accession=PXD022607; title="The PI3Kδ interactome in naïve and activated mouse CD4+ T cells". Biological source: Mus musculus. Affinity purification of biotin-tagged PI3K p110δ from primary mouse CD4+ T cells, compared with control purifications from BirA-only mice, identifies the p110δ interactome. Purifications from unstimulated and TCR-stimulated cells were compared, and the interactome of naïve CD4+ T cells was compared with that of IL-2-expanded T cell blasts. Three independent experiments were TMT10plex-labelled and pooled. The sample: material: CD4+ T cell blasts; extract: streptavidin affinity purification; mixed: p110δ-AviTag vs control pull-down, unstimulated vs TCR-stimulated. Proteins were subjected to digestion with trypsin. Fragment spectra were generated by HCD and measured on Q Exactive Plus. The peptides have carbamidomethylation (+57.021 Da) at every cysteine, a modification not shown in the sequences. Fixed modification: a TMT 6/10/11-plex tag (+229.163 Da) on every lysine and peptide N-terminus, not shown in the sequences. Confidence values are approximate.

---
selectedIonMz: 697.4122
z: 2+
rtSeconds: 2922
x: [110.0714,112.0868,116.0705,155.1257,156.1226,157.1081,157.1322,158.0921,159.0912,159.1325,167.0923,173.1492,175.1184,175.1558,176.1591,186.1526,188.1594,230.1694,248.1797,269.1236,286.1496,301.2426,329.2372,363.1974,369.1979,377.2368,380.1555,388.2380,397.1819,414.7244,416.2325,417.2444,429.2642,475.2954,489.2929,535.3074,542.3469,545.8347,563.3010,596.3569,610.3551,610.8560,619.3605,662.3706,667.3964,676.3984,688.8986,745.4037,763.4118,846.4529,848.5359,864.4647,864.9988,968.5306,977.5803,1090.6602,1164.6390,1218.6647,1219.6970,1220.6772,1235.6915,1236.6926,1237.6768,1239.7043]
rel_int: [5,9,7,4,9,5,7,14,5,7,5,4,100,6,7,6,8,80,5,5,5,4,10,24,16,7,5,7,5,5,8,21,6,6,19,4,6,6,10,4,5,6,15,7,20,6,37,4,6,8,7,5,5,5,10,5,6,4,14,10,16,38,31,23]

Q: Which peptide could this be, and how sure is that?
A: FKNELER
Reliability: secure, 98%

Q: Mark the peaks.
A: y1 = 175.1184, y3 = 417.2444, b1 = 377.2368, b3 = 848.5359, b4 = 977.5803, b4++ = 489.2929, b5 = 1090.6602, b5++ = 545.8347, b6 = 1219.6970, b6++ = 610.3551, y1-H2O = 157.1081, y1-NH3 = 158.0921, y2-H2O = 286.1496, p-NH3++ = 688.8986, immonium R-NH3 = 112.0868, intact tag = 230.1694, b6++ iso1 = 610.8560